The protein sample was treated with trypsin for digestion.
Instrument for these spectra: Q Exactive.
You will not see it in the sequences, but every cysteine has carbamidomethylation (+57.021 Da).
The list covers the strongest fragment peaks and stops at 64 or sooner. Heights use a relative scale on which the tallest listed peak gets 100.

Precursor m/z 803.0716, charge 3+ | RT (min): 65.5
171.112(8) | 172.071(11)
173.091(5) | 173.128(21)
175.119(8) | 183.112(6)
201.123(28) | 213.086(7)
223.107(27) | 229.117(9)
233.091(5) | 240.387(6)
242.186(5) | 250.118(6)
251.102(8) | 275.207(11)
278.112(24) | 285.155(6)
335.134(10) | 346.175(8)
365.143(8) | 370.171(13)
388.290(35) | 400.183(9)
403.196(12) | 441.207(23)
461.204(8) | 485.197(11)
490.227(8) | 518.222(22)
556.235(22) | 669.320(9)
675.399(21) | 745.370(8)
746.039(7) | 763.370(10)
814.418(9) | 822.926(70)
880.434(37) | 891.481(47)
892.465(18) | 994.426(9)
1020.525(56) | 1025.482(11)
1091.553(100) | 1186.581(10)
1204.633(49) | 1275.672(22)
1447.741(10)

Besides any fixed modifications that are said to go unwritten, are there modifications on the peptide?
Nope.

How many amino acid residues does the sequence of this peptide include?
23 residues.

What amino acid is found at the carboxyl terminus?
K, lysine.

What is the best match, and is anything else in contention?
LSYNGIDPTGNALAESETADLKK [99%]

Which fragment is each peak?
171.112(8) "internal-GI" | 172.071(11) "internal-NG"
173.091(5) "internal-TA" | 173.128(21) "a2"
175.119(8) "unknown" | 183.112(6) "b2-H2O"
201.123(28) "b2" | 213.086(7) "internal-DP"
223.107(27) "internal-SY-CO" | 229.117(9) "internal-ID"
233.091(5) "internal-SY-H2O" | 240.387(6) "unknown"
242.186(5) "internal-LK" | 250.118(6) "internal-YN-CO"
251.102(8) "internal-SY" | 275.207(11) "y2"
278.112(24) "internal-YN" | 285.155(6) "internal-NGI"
335.134(10) "internal-YNG" | 346.175(8) "b3-H2O"
365.143(8) "internal-SYN" | 370.171(13) "internal-PTGN"
388.290(35) "y3" | 400.183(9) "internal-NGID"
403.196(12) "unknown" | 441.207(23) "internal-PTGNA"
461.204(8) "b4-NH3" | 485.197(11) "unknown"
490.227(8) "unknown" | 518.222(22) "b5-NH3"
556.235(22) "unknown" | 669.320(9) "unknown"
675.399(21) "y6" | 745.370(8) "unknown"
746.039(7) "unknown" | 763.370(10) "unknown"
814.418(9) "y16-NH3^2" | 822.926(70) "y16^2"
880.434(37) "y17^2" | 891.481(47) "y8"
892.465(18) "unknown" | 994.426(9) "unknown"
1020.525(56) "y9" | 1025.482(11) "unknown"
1091.553(100) "y10" | 1186.581(10) "unknown"
1204.633(49) "y11" | 1275.672(22) "y12"
1447.741(10) "unknown"